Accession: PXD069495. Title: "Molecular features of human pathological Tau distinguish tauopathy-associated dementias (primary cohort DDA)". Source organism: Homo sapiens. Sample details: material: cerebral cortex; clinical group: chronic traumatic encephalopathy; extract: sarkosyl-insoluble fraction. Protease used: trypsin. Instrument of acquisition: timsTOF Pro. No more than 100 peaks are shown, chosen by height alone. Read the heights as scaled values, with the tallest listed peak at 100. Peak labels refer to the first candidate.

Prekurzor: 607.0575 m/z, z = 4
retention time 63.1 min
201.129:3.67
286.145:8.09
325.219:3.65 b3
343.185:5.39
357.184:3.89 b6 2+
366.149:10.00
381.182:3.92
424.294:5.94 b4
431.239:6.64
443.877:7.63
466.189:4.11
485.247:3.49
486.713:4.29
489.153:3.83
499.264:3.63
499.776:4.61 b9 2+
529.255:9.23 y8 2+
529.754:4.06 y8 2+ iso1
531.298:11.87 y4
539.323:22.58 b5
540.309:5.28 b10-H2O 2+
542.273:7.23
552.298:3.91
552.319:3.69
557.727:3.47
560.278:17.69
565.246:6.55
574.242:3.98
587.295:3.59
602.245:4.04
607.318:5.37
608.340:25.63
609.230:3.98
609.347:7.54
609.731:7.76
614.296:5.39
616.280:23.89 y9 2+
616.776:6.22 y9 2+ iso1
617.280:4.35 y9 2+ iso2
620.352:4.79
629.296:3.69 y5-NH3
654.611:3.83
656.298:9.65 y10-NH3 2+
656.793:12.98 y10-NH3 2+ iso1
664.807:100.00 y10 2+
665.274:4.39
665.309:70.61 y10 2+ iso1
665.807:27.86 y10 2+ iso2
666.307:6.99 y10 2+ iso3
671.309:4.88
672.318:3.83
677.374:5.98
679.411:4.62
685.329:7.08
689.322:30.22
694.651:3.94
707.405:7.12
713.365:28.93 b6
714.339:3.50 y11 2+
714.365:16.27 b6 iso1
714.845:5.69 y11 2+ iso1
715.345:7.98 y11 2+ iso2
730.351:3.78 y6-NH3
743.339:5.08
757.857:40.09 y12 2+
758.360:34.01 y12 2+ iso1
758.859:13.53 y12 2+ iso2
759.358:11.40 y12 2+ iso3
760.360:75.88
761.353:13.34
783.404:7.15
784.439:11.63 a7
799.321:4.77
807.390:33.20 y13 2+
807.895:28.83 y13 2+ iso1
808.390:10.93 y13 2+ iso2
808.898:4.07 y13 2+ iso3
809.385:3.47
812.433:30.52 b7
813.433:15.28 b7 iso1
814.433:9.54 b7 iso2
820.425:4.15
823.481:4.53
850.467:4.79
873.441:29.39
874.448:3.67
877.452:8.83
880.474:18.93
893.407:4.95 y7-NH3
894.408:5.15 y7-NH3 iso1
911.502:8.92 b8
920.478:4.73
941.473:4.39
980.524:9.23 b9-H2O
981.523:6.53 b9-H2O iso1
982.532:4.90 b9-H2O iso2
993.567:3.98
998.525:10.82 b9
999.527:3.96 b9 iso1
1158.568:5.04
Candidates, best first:
1. KPVVDC[Propionamide]VVSVPC[Propionamide]FYTDAERR (0.99)
Modifications: propionamide on C6 and propionamide on C12; Formula: C106H169N29O32S2; Error: +3.3 ppm; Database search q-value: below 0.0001; Observed mass: 2424.201 Da